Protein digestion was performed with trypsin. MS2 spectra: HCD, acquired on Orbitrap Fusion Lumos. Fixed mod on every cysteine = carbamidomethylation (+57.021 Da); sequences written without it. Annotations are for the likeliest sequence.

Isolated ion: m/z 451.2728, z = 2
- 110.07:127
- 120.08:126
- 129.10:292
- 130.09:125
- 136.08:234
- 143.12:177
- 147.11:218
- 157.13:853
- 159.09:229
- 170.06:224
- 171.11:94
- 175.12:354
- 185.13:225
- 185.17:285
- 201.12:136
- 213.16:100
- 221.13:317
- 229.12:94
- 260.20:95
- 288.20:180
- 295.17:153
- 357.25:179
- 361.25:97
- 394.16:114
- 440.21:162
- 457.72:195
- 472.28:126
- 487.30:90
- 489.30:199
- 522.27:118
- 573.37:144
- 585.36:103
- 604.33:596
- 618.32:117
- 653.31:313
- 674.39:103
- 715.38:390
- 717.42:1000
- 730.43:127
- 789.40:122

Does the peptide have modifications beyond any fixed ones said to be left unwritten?
None to report.

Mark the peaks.
147.11	y1+
260.20	y2+
361.25	y3+
489.30	y4+
604.33	y5+
717.42	y6+
185.13	b2+
129.10	y1-H2O+
130.09	y1-NH3+
472.28	y4-NH3+
157.13	a2+

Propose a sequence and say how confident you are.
{"ALIDQTLK": "very high"}